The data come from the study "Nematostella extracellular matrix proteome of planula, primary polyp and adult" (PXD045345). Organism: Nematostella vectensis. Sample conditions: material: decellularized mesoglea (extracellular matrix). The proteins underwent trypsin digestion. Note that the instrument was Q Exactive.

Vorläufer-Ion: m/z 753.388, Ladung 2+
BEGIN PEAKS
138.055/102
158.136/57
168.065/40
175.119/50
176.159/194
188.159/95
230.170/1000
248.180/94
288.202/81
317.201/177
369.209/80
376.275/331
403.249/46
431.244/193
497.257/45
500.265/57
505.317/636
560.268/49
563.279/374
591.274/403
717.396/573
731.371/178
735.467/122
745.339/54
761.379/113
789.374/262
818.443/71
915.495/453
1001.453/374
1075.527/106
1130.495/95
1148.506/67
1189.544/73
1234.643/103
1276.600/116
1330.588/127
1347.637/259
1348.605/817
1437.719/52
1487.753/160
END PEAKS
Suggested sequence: [TMT6plex]-SNC[Carbamidomethyl]PTPDEK[TMT6plex], 99%
PTMs: a TMT 6/10/11-plex tag on the N-terminus, carbamidomethylation on C3 and a TMT 6/10/11-plex tag on K9
Theoretical neutral mass: 1504.7597 Da
Bonds covered: 7 of 8
Stretches of unproven order: P6-D7
Fragment matches:
BEGIN PEAKS
138.055/102 = ?
158.136/57 = ?
168.065/40 = ?
175.119/50 = ?
176.159/194 = ?
188.159/95 = ?
230.170/1000 = intact tag
248.180/94 = ?
288.202/81 = ?
317.201/177 = b1
369.209/80 = ?
376.275/331 = y1
403.249/46 = a2
431.244/193 = b2
497.257/45 = ?
500.265/57 = ?
505.317/636 = y2
560.268/49 = ?
563.279/374 = a3
591.274/403 = b3
717.396/573 = y4
731.371/178 = ?
735.467/122 = ?
745.339/54 = ?
761.379/113 = a5
789.374/262 = b5
818.443/71 = y5
915.495/453 = y6
1001.453/374 = b7
1075.527/106 = y7
1130.495/95 = b8
1148.506/67 = ?
1189.544/73 = ?
1234.643/103 = ?
1276.600/116 = ?
1330.588/127 = ?
1347.637/259 = ?
1348.605/817 = ?
1437.719/52 = ?
1487.753/160 = ?
END PEAKS